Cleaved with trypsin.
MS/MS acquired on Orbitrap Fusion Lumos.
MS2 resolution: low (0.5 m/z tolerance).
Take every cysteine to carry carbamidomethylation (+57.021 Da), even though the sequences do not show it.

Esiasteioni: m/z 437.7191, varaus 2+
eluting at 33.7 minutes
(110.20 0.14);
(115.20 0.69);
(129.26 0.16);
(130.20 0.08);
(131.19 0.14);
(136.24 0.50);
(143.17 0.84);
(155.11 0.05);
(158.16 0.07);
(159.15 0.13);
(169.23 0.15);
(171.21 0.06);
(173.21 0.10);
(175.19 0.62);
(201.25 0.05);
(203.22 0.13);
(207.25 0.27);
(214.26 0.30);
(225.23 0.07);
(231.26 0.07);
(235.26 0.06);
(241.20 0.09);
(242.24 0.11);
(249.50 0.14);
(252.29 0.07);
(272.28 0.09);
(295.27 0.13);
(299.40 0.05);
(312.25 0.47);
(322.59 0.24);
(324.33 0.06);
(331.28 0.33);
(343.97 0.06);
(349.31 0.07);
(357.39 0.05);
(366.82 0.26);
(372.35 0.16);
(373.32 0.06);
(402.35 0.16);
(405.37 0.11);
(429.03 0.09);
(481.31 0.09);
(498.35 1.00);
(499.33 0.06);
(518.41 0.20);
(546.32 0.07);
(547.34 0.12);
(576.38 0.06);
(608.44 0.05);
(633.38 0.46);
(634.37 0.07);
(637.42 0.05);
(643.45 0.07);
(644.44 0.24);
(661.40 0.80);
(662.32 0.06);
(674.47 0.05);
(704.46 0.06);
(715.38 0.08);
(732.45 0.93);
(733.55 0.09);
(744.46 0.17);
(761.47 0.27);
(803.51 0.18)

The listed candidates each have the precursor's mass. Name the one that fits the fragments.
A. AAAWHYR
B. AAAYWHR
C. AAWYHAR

B - AAAYWHR.

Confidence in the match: near certain, 99%
Interpreted peaks: 175.19: y1, 312.25: y2, 498.35: y3, 661.40: y4, 331.28: y4 2+, 732.45: y5, 366.82: y5 2+, 803.51: y6, 402.35: y6 2+, 143.17: b2, 214.26: b3, 158.16: y1-NH3, 295.27: y2-NH3, 481.31: y3-NH3, 643.45: y4-H2O, 715.38: y5-NH3, 115.20: a2, 349.31: a4, 429.03: precursor-H2O 2+, 110.20: imm(H), 136.24: imm(Y), 159.15: imm(W), 499.33: y3 13C, 662.32: y4 13C, 733.55: y5 13C